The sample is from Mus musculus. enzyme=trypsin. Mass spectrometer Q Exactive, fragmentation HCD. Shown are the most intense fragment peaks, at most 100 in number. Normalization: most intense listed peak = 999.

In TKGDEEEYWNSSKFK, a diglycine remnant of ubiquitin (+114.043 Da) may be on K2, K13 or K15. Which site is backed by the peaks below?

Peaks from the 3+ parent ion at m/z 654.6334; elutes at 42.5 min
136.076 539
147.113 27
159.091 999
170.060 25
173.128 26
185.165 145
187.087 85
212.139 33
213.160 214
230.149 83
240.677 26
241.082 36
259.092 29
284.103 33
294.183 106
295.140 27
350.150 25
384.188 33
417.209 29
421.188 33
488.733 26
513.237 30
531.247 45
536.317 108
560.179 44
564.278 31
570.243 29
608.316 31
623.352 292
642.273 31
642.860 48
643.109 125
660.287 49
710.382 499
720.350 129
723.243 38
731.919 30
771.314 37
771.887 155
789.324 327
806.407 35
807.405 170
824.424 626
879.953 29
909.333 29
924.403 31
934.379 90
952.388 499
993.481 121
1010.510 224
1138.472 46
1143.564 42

K13 is the site: TKGDEEEYWNSSK(+114.04)FK. ion(s): y1 at 147.113 and y2 at 294.183 | fits: K13 | does not fit: K15. Evidence: b7 at 789.324, y6 at 824.424 and b8 at 952.388. Fits K13. Does not fit K2.

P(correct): 99%
Assigned peaks:
147.11 → y1 +K
294.18 → y2 +F
536.32 → y3 +K(+114.04)
623.35 → y4 +S
710.38 → y5 +S
824.42 → y6 +N
1010.51 → y7 +W
230.15 → b2 +TK
531.25 → b5 +GDE
660.29 → b6 +E
789.32 → b7 +E
952.39 → b8 +Y
1138.47 → b9 +W
806.41 → y6-H2O
807.41 → y6-NH3
993.48 → y7-NH3
212.14 → b2-H2O
384.19 → b4-H2O
513.24 → b5-H2O
642.27 → b6-H2O
771.31 → b7-H2O
934.38 → b8-H2O
241.08 → internal EE-H2O
259.09 → internal EE
350.15 → internal YW
417.21 → internal SSK(+114.04)
564.28 → internal SSK(+114.04)F
136.08 → Y immonium
159.09 → W immonium